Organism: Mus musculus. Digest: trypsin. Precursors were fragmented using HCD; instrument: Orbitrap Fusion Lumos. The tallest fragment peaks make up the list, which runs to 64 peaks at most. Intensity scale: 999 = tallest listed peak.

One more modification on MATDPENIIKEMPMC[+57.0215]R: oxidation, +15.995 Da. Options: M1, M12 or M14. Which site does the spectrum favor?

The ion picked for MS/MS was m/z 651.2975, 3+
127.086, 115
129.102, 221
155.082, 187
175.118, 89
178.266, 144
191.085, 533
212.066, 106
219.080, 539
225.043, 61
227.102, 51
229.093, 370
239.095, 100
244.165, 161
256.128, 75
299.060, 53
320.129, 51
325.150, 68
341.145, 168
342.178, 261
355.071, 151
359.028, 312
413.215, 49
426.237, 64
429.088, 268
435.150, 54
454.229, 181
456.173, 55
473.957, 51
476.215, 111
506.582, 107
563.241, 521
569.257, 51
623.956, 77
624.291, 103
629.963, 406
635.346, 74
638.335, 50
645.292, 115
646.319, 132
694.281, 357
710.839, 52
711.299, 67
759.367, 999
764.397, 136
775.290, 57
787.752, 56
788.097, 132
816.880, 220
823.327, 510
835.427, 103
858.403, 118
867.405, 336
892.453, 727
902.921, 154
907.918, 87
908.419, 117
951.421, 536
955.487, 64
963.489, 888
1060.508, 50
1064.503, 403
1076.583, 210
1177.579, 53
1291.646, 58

A fit to b2 at 219.080, y12^2 at 759.367 and y7 at 951.421 is obtained with M1 and not with M12. b2 at 219.080, y12^2 at 759.367 and y7 at 951.421 will fit M1 but will not fit M14. So it is M1: M[+15.9949]ATDPENIIKEMPMC[+57.0215]R.

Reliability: 99%
Assignments:
- b2-CH4SO, 155.082
- y1, 175.118
- a2, 191.085
- b2, 219.080
- internal-PE, 227.102
- b3-CH4SO, 256.128
- b3, 320.129
- internal-PEN, 341.145
- b4, 435.150
- internal-PENI, 454.229
- internal-DPEN, 456.173
- y7^2, 476.215
- y4, 563.241
- parent-CH4SO^3, 629.963
- parent-H2O^3, 645.292
- y10^2, 646.319
- y5, 694.281
- y11^2, 710.839
- y12^2, 759.367
- b7, 775.290
- y13^2, 816.880
- y6, 823.327
- y14-H2O^2, 858.403
- y14^2, 867.405
- y15^2, 902.921
- y7, 951.421
- y8, 1064.503
- y9, 1177.579
- y10, 1291.646